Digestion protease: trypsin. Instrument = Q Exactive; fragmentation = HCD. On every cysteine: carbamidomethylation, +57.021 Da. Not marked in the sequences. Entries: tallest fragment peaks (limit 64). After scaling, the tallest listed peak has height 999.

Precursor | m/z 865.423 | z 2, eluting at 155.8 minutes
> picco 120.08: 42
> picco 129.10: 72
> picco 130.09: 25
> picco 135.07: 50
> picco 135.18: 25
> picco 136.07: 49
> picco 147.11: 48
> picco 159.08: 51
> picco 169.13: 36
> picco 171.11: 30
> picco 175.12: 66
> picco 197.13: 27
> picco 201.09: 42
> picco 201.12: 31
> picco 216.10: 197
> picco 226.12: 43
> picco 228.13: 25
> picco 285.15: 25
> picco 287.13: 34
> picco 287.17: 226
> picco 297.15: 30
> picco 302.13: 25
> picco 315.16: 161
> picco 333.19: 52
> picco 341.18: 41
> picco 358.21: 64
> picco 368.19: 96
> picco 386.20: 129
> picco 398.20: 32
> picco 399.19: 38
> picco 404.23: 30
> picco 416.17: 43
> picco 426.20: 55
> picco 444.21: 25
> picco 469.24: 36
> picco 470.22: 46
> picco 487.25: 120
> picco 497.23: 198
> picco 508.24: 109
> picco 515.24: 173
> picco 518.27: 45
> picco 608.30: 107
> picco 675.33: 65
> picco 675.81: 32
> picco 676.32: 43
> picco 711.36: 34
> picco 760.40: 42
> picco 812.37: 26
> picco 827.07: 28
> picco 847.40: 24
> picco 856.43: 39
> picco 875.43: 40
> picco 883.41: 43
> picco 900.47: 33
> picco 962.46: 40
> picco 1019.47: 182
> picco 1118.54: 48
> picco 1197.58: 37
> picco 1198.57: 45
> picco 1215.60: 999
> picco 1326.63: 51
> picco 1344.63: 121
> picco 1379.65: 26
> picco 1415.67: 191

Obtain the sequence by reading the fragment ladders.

With m/z 865.423 and charge 2+, the precursor has a neutral mass of 1728.831 Da.

With water plus a proton (19.018) as the starting point, the y ladder from the C-terminus reads:
y1 147.11: +128.09 = K
y2 333.19: +186.08 = W
y3 404.23: +71.04 = A
y4 518.27: +114.04 = N
y6 760.40: +242.13 = a mass that would fit E + L/I, or K + N
y7 875.43: +115.03 = D
y8 962.46: +87.03 = S
y9 1019.47: +57.01 = G
y10 1118.54: +99.07 = V
y11 1215.60: +97.06 = P
y12 1344.63: +129.03 = E
y13 1415.67: +71.04 = A
Interval from the last y ion to the full peptide (MH+): 314.17 = a mass that would fit K + W

Reading from the N-terminal end, the b series starts at a proton (1.007):
b2 159.08: +158.07 = a mass that would fit A + S, or G + T
b3 216.10: +57.02 = G
b4 315.16: +99.06 = V
b5 386.20: +71.04 = A
b6 515.24: +129.04 = E
b8 711.36: +196.12 = a mass that would fit P + V

These singly charged ions give only part of the sequence: <158.07>GVAEPVGSD<242.13>NAWK.

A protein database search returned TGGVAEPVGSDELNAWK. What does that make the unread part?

Gap 158.07 -> TG (158.069)
Gap 242.13 -> EL (242.127)
Peptide mass: 1728.832 Da (calculated).

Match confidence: 99%
Peak assignments: 129.10 [y(1)-H2O] | 130.09 [y(1)-NH3] | 147.11 [y(1)] | 159.08 [b(2)] | 169.13 [PV-CO internal] | 171.11 [VA internal] | 197.13 [PV internal] | 201.09 [AE internal] | 216.10 [b(3)] | 228.13 [LN internal] | 285.15 [GGVA internal] | 287.17 [a(4)] | 297.15 [b(4)-H2O] | 315.16 [b(4)] | 333.19 [y(2)] | 341.18 [PVGS internal] | 358.21 [a(5)] | 368.19 [b(5)-H2O] | 386.20 [b(5)] | 404.23 [y(3)] | 487.25 [a(6)] | 497.23 [b(6)-H2O] | 515.24 [b(6)] | 518.27 [y(4)] | 608.30 [y(11)++] | 711.36 [b(8)] | 760.40 [y(6)] | 875.43 [y(7)] | 962.46 [y(8)] | 1019.47 [y(9)] | 1118.54 [y(10)] | 1197.58 [y(11)-H2O] | 1198.57 [y(11)-NH3] | 1215.60 [y(11)] | 1344.63 [y(12)] | 1415.67 [y(13)]